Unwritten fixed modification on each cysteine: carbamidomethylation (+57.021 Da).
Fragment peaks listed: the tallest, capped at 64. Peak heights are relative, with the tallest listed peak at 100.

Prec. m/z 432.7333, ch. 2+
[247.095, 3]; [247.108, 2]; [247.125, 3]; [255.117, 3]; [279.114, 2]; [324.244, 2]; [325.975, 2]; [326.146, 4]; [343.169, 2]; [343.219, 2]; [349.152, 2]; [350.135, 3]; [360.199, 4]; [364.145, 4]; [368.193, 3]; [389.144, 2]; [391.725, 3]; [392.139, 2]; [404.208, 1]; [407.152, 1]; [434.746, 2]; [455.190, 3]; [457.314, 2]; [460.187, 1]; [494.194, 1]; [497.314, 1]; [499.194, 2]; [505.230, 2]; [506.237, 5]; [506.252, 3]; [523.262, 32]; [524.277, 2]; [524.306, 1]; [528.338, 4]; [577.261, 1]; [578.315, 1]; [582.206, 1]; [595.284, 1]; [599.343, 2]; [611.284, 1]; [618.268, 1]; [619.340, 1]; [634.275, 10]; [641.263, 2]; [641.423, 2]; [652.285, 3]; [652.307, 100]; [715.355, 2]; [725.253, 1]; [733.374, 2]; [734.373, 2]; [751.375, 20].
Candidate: LVEYNAR (prob. 0.99)
Matched intensity: 62%
Protein: Phosphoribosylamine--glycine ligase (purD, Q9ABD2)
Residues: 283-289
Species: Caulobacter vibrioides
Order not fixed by the main ion series: N5-R7
What each peak is: y3 360.199; y4 523.262; y5 652.307; y6 751.375; y3-NH3 343.169; y4-NH3 506.237; y6-H2O 733.374; int(YNA) 349.152

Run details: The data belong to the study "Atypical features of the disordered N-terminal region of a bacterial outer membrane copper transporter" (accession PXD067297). The specimen is from Caulobacter vibrioides NA1000. Protein cleavage by trypsin. Tandem mass spectra were obtained on timsTOF Pro.